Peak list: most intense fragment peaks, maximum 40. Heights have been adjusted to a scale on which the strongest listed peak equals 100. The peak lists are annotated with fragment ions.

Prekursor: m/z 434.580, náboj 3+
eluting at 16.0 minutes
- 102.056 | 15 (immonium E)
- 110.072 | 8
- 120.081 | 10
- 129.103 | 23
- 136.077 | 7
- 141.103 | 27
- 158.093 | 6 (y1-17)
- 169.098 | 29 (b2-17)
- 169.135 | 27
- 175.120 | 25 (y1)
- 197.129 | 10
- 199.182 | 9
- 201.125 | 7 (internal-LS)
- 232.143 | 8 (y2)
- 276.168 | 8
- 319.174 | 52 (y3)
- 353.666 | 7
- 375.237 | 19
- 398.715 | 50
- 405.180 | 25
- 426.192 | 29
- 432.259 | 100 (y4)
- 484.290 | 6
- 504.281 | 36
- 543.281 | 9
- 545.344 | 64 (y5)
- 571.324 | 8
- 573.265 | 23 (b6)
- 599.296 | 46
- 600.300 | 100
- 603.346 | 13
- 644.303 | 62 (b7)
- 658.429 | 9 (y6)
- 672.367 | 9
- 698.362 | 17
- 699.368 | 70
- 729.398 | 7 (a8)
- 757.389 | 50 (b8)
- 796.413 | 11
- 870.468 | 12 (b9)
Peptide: KGNSGEALLLSGR
Conf.: near certain
Elemental formula: C54H96N18O19
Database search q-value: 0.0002
Taxon: Acididesulfobacillus acetoxydans
Probably mixed in: VRDLSEVEVTR (3+), giving y2 (276.168); y3 (375.237); b4 (484.290); y4 (504.281); b5 (571.324); y5 (603.346)

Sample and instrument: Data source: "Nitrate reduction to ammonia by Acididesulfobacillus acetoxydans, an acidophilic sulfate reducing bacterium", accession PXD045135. Sample organism: Acididesulfobacillus acetoxydans. Protease for the digest: trypsin. The instrument was Orbitrap Exploris 480, and the fragmentation method was HCD.